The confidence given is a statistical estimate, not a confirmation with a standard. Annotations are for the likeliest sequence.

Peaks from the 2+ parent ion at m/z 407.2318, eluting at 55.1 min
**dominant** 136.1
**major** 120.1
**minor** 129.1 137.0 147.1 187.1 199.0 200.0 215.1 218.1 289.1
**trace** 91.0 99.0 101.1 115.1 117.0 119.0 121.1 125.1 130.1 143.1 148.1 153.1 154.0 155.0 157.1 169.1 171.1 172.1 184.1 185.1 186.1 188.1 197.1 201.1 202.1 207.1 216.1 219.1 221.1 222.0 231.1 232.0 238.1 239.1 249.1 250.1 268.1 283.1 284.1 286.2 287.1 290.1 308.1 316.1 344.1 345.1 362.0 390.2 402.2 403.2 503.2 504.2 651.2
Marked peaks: 147.1 is y1; 218.1 is y2; 289.1 is y3; 402.2 is y4; 503.2 is y5; 129.1 is y1-18; 200.0 is y2-18; 283.1 is a2; 120.1 is imm. F
Sequence: YFTLAAK
Estimated confidence: 0.98
Error: +7.1 ppm; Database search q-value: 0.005; Source protein: Uncharacterized protein ORF85 (ORF85, F1D1A7); Position in protein: 115-121; Precursor neutral mass: 812.449 Da; Order not shown by the fragments: Y1-F2

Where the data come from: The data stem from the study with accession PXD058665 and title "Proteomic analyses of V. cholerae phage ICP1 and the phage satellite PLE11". The study covers Vibrio cholerae O1 biovar El Tor str. N16961 and Vibrio phage ICP1_2006_E. Conditions of this sample: strain: ICP1_2006_Dha_E deltaCRISPR deltacas2-3; material: purified ICP1 virions; genotype: PLE-negative host; treatment: infection with ICP1_2006_Dha_E deltaCRISPR deltacas2-3 at MOI 2.5. Digest: trypsin. Precursors were fragmented using HCD; instrument: Orbitrap Fusion Lumos. Fragment tolerance: 0.5 m/z.